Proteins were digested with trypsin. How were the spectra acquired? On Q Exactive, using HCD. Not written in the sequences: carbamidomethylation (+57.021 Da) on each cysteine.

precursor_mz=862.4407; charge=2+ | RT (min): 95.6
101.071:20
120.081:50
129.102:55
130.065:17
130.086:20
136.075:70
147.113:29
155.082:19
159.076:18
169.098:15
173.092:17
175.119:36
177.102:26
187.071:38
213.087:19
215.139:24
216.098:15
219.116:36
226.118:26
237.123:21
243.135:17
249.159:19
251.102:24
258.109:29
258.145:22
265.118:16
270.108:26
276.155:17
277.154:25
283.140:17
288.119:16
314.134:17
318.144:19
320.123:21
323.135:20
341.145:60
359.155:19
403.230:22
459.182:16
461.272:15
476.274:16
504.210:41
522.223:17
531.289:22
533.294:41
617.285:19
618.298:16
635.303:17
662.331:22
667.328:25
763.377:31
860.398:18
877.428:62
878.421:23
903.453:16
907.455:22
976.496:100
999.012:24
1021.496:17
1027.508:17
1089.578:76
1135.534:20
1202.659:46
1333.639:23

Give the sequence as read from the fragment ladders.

With a charge of 2+, the precursor at m/z 862.4407 amounts to 1722.867 Da as a neutral molecule.

Reading from the C-terminal end, the y series starts at water plus a proton (19.018):
y1 147.113: +128.095 = K
y2 276.155: +129.042 = E
y4 476.274: +200.119 = a gap that fits L/I + S, or T + V (order open)
y5 533.294: +57.020 = G
y6 662.331: +129.037 = E
y7 763.377: +101.046 = T
y8 877.428: +114.051 = N
y9 976.496: +99.068 = V
y10 1089.578: +113.082 = L/I
y11 1202.659: +113.081 = L/I
Last y -> MH+ (whole peptide): 521.22 = a stretch that the mass alone does not identify

From a start of one proton (1.007), the b ions read from the N-terminal end:
b 187.071: +186.064 = a gap that fits W, or A + D, or E + G (order open)
b 258.109: +71.038 = A
b 359.155: +101.046 = T
b 522.223: +163.068 = Y
b 635.303: +113.080 = L/I

Reading, N- to C-terminus: [gap 186.064]ATYLLVNTEG[gap 200.119]EK (unresolved stretches are given as masses). I and L are not distinguished.

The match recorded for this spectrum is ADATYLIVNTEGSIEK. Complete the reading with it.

AD accounts for the 186.064 gap (calc. 186.064).
SI accounts for the 200.119 gap (calc. 200.116).
Whole peptide: calculated 1722.868 Da, measured 1722.867.

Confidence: 0.99
Identified fragments: 129.102 (y1-H2O); 130.086 (y1-NH3); 136.075 (imm(Y)); 147.113 (y1); 155.082 (int. AT-H2O); 159.076 (a2); 173.092 (int. AT); 187.071 (b2); 215.139 (int. IE-CO); 216.098 (int. NT); 237.123 (int. TY-CO); 243.135 (int. IE); 249.159 (int. YL-CO); 258.109 (b3); 258.145 (y2-H2O); 265.118 (int. TY); 270.108 (int. DAT-H2O); 276.155 (y2); 277.154 (int. YL); 288.119 (int. DAT); 341.145 (b4-H2O); 359.155 (b4); 476.274 (y4); 504.210 (b5-H2O); 522.223 (b5); 533.294 (y5); 617.285 (b6-H2O); 635.303 (b6); 662.331 (y6); 763.377 (y7); 860.398 (y8-NH3); 877.428 (y8); 976.496 (y9); 1089.578 (y10); 1202.659 (y11)